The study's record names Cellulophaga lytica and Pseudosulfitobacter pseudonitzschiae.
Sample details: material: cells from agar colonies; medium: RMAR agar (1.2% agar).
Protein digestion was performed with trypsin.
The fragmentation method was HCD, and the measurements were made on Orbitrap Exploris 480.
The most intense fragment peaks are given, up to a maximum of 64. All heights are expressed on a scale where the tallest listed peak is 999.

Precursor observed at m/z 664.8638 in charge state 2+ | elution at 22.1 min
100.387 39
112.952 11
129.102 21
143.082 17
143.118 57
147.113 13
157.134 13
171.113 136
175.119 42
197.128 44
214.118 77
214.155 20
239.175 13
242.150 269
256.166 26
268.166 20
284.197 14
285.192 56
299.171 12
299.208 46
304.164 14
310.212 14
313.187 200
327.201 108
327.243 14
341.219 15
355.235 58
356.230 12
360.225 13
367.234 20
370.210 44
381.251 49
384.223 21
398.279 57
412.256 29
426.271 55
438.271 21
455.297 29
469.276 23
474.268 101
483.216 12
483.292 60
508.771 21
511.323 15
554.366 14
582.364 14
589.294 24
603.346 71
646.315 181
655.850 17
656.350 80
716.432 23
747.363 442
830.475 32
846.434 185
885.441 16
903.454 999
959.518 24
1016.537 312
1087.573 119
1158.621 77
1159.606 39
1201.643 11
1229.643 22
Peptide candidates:
- VAAALGVTGDAVER 99%
Molecular formula: C56H97N17O20
Theoretical neutral mass: 1327.7096 Da
Precursor mass error: +2.6 ppm
Share of listed intensity explained: 83%
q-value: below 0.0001
Source protein: Inosine-5'-monophosphate dehydrogenase (guaB, F0RFY9)
Protein positions: 223-236
Protein's organism: Cellulophaga lytica
Stretches of unproven order: A11-V12
Peak annotations:
- int. AA, 143.082
- a2, 143.118
- b2, 171.113
- y1, 175.119
- int. AAA, 214.118
- a3, 214.155
- b3, 242.150
- int. AAL, 256.166
- a4, 285.192
- y2, 304.164
- b4, 313.187
- int. AAAL, 327.201
- int. ALGV, 341.219
- a5, 398.279
- b5, 426.271
- a6, 455.297
- y4, 474.268
- b6, 483.292
- y10++, 508.771
- a7, 554.366
- b7, 582.364
- y5, 589.294
- y6, 646.315
- precursor-H2O++, 655.850
- precursor-NH3++, 656.350
- y7, 747.363
- y8, 846.434
- y9-H2O, 885.441
- y9, 903.454
- y10, 1016.537
- y11, 1087.573
- y12, 1158.621
- y13, 1229.643
Likely co-fragmented peptide: QLEENIGSVNVK, 2+, precursor 665.36. Ions: y1 147.113, y3 360.225, y6 603.346, y7 716.432, y8 830.475, y9 959.518, y11 1201.643